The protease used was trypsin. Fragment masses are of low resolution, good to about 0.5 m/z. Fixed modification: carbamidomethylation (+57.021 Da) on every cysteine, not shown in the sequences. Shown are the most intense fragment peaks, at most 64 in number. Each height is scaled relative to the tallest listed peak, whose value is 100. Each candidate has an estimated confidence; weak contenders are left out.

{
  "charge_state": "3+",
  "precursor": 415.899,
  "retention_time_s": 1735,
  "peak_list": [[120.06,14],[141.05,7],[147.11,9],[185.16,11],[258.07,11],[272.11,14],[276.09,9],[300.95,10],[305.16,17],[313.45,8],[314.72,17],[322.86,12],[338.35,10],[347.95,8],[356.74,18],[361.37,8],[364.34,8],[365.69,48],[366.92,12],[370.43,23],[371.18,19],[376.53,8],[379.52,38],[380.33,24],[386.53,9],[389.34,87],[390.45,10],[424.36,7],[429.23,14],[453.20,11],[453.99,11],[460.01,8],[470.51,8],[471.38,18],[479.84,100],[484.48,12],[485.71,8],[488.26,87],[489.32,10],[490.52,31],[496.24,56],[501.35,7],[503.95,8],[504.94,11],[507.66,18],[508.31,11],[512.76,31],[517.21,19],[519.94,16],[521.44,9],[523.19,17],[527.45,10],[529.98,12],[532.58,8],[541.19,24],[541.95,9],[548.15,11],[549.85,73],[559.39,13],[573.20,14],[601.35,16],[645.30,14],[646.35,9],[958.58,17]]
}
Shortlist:
1. IGSIQAGMVLEK [0.75]
Observed mass: 1244.675 Da
Assignments:
y1	147.11
y2	276.09
y3	389.34
y4	488.26
b3	258.07
b8(2+)	379.52
y5-H2O	601.35
b9(2+) or y8-H2O(2+)	429.23
y3+i	390.45
y4+i	489.32